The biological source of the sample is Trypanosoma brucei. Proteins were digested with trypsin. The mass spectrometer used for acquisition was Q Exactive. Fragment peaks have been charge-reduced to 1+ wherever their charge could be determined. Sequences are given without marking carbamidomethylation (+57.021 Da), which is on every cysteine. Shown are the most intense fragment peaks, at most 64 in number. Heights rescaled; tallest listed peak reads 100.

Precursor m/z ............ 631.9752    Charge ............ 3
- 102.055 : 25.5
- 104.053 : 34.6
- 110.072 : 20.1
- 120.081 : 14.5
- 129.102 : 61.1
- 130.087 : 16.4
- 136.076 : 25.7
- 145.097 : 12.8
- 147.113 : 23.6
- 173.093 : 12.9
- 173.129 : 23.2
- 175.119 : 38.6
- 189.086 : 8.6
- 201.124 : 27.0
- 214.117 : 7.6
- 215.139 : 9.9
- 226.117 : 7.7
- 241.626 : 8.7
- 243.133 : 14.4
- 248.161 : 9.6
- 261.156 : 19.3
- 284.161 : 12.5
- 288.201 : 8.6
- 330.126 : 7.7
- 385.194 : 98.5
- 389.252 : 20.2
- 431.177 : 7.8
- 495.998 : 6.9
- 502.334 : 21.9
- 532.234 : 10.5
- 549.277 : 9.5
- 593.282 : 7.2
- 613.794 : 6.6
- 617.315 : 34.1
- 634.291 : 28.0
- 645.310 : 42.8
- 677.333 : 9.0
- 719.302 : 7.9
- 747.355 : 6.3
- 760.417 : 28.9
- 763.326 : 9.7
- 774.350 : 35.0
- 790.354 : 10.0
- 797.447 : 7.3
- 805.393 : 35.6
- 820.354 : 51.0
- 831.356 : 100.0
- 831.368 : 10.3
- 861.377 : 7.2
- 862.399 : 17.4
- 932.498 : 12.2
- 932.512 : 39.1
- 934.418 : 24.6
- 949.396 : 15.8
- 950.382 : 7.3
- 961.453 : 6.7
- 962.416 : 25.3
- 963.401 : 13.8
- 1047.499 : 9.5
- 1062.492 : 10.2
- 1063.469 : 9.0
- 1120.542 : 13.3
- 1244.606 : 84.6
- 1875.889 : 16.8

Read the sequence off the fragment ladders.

Precursor record: m/z 631.9752 | charge 3+ | neutral mass 1892.904 Da.

We read the y series from the C-terminus, starting from water plus a proton (19.018):
y1 147.113: +128.095 = K
y2 261.156: +114.043 = N
y3 389.252: +128.096 = K
y4 502.334: +113.082 = L/I
y6 760.417: +258.083 = a mass that would fit E + E
y8 932.512: +172.095 = tentatively A + T, order unknown
Spacing between the final y ion and MH+: 961.40 = a gap (residues unknown)

Start at 1.007 (a proton) and follow the b series from the N-terminus:
b? 385.194: +384.187 = a gap (residues unknown)
b? 645.310: +260.116 = tentatively L/I + M(+15.99), or P + Y, order unknown
b? 774.350: +129.040 = E
b? 831.368: +57.018 = G
b? 962.416: +131.048 = M
b? 1063.469: +101.053 = T

b 1063.469 plus y 760.417 differs from the neutral mass plus two protons by 71.03 = A

Result: [gap 384.187][gap 260.116]EGMTA[gap 258.083]LKNK, incomplete where a mass is shown. L is written for L/I.

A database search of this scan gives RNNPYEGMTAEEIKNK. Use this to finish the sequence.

The gap of 384.187 is RNN, calculated 384.187.
The gap of 260.116 is PY, calculated 260.116.
The gap of 258.083 is EE, calculated 258.085.
Peptide mass: 1892.905 Da (calculated).

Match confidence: almost certain, 99%
Marked peaks:
ion	m/z
imm(E)	102.055
imm(M)	104.053
y1-H2O	129.102
y1-NH3	130.087
imm(Y)	136.076
y1	147.113
b4(2+)	241.626
y2	261.156
internal AEE	330.126
b3	385.194
y3	389.252
internal TAEE	431.177
y4	502.334
b9(2+)	532.234
a5	617.315
b5	645.310
y6	760.417
b6	774.350
b7	831.368
y8	932.512
a8	934.418
b8	962.416
b9	1063.469